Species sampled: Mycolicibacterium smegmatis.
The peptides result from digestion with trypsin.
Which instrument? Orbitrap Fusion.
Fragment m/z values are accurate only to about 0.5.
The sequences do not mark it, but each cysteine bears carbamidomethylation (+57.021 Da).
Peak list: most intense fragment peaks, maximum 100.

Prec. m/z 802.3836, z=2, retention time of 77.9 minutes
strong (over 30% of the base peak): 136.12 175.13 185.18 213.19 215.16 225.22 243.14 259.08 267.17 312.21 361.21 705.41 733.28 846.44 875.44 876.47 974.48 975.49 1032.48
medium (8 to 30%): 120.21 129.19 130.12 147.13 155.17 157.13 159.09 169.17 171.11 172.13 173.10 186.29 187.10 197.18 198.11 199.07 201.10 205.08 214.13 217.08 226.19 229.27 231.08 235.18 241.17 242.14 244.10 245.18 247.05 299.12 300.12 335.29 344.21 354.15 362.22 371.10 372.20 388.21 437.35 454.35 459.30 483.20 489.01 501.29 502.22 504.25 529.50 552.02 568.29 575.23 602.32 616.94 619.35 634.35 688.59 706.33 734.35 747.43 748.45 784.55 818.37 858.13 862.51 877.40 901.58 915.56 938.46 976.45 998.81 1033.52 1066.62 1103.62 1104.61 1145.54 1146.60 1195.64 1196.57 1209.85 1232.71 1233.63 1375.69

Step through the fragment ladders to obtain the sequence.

Since the precursor at m/z 802.3836 has charge 2+, its neutral mass is 1602.753 Da.

y series read C-terminus first; origin at water plus a proton (19.018):
y1 175.13: +156.11 = R
y2 361.21: +186.08 = W
y ion 634.35: +273.14 = a gap (could be C(+57.02) + L/I, or S + W, in either order)
y ion 705.41: +71.06 = A
y ion 818.37: +112.96 = L/I
y ion 875.44: +57.07 = G
y ion 974.48: +99.04 = V
y ion 1103.62: +129.14 = E
y ion 1232.71: +129.09 = E
Mass difference, last y ion to MH+: 371.05 = a gap (residues unknown)

We read the b series from the N-terminus, starting from a proton (1.007):
b2 243.14: +242.13 = a gap (could be E + L/I, or K/Q + N, in either order)
b3 372.20: +129.06 = E
b4 501.29: +129.09 = E

Reading, N- to C-terminus: [242.13]EEEVGLA[273.14]WR (unresolved stretches are given as masses). I and L are not distinguished.

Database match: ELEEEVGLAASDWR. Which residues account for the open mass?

- EL: calculated 242.127, observed 242.13
- ASD: calculated 273.096, observed 273.14
Peptide mass: 1602.753 Da (calculated).

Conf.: confident
Ions assigned: 175.13 y1+, 361.21 y2+, 634.35 y5+, 705.41 y6+, 818.37 y7+, 875.44 y8+, 974.48 y9+, 1103.62 y10+, 1232.71 y11+, 616.94 y11++, 243.14 b2+, 372.20 b3+, 501.29 b4+, 157.13 y1-H2O+, 225.22 b2-H2O+, 354.15 b3-H2O+, 483.20 b4-H2O+, 215.16 a2+, 602.32 a5+, 344.21 a3+ or y2-NH3+, 159.09 imm W, 362.22 y2+ isotope, 876.47 y8+ isotope, 1104.61 y10+ isotope